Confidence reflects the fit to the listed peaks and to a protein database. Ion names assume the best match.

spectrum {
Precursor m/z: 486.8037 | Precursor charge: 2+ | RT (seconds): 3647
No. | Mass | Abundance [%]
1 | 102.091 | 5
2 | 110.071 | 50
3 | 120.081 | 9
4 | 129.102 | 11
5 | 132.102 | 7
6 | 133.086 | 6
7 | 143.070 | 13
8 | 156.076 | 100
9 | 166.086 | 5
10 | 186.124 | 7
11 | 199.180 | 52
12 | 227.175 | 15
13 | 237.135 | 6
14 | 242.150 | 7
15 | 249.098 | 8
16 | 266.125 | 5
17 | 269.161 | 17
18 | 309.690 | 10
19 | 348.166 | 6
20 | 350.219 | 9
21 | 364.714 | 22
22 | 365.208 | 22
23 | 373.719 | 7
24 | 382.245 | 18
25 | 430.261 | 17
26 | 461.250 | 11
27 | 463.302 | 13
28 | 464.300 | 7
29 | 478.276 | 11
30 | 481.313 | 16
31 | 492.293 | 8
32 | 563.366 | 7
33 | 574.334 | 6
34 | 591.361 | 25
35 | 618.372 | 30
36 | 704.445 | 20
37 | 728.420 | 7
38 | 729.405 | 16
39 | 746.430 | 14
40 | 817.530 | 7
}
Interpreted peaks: Imm-H at 110.071 | y1 at 156.076 | a2 at 199.180 | b2 at 227.175 | HV internal at 237.135 | LQ internal at 242.150 | QH internal at 266.125 | y2 at 269.161 | y5^2 at 309.690 | HVL internal at 350.219 | y6-NH3^2 at 365.208 | y6^2 at 373.719 | y3 at 382.245 | y7^2 at 430.261 | y4-H2O at 463.302 | a4 at 464.300 | LQHV internal at 478.276 | y4 at 481.313 | b4 at 492.293 | a5 at 563.366 | b5-NH3 at 574.334 | b5 at 591.361 | y5 at 618.372 | b6 at 704.445 | y6-NH3 at 729.405 | y6 at 746.430 | b7 at 817.530
Suggested sequence: LLQHVLLH
Chance of being right: 99%
Not ruled out: -
Mods: none; Molecular formula: C46H77N13O10; Monoisotopic mass: 971.5916 Da; Backbone bonds with an ion: 7 of 7; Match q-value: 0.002; Taxon: Homo sapiens; Order not shown by the fragments: none

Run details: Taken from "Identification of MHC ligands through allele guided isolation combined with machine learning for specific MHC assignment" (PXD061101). Organism(s): Homo sapiens. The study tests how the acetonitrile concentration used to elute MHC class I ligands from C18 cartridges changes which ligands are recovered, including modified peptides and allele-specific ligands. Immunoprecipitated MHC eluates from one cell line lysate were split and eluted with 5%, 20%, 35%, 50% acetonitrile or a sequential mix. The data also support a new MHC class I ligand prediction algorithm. The sample: strain: LP-1; material: cell line MHC class I immunopeptides; extract: 35% acetonitrile C18 elution. The peptides under study were measured in the absence of a protease digestion step. The mass spectrometer used was Q Exactive, with HCD as the fragmentation method.